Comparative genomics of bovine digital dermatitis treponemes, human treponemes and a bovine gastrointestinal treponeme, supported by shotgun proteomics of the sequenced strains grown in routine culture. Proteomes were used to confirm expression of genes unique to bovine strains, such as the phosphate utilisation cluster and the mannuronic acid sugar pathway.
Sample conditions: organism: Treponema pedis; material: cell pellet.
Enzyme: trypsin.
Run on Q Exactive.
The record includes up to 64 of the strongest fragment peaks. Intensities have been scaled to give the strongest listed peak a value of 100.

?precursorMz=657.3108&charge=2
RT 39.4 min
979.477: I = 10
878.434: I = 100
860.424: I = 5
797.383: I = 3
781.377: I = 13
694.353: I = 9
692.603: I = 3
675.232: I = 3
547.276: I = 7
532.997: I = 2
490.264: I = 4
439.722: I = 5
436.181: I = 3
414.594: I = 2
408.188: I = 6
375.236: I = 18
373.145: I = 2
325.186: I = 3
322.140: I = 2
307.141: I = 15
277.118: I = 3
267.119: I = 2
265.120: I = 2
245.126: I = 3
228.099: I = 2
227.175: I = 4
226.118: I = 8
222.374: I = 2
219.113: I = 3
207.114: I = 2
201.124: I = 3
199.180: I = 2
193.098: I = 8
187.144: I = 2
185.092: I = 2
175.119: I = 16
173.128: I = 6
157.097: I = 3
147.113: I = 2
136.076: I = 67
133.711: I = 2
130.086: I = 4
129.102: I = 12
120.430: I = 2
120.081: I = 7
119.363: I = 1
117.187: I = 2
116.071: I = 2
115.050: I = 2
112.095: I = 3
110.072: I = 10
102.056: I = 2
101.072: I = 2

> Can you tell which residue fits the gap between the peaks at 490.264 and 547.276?
The gap equals 57.012 and corresponds to glycine (G), which has a residue mass of 57.021.

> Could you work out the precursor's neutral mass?
The m/z less the proton mass (1.00728), all multiplied by 2, is 1312.607 Da.

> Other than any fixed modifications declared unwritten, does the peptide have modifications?
Modifications to report: none.

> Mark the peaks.
175.119	y1
375.236	y3
490.264	y4
547.276	y5
694.353	y6
781.377	y7
878.434	y8
439.722	y8^2
979.477	y9
115.050	b2
436.181	b5
860.424	y8-H2O
408.188	a5
157.097	internal PS-CO
173.128	internal SI-CO
185.092	internal PS
201.124	internal SI
265.120	internal YT
322.140	internal GYT
120.081	immonium F
136.076	immonium Y

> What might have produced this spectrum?
GGGYTPSFGDSIR (near certain)

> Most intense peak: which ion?
The ion observed at m/z 878.434 is y8. It represents the last 8 residues (PSFGDSIR), charge 1+.